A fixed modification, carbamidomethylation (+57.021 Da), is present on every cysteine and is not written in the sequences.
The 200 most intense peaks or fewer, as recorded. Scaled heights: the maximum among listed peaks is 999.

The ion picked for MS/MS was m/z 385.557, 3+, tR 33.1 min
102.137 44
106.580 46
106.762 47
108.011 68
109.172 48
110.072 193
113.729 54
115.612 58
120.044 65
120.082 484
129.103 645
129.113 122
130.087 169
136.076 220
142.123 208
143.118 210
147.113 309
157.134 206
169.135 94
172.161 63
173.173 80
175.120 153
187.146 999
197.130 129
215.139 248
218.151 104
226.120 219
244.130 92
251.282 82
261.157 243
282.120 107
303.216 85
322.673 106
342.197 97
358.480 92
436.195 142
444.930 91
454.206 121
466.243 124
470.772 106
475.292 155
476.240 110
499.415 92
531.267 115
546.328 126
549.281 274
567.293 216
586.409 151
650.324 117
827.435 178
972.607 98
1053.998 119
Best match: ITLGSHATINK
How sure: 99%
Could also be: none found
Modifications: none
Formula: C50H87N15O16
Calculated monoisotopic mass: 1153.6455 Da
Share of listed intensity explained: 45%
Bonds covered: 7 of 10
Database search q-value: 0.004
Residues whose order the peaks leave open: I1-T2, G4-S5, T8-I9
Ion assignments: 147.113 [y1] | 261.157 [y2] | 475.292 [y4] | 546.328 [y5] | 342.197 [y6++] | 827.435 [y8] | 470.772 [y9++] | 215.139 [b2] | 129.103 [y1-H2O] | 130.087 [y1-NH3] | 244.130 [y2-NH3] | 197.130 [b2-H2O] | 187.146 [a2] | 282.120 [internal-GSH] | 110.072 [immonium H]

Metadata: Digest: trypsin. Precursors were fragmented using HCD; instrument: Orbitrap Fusion Lumos.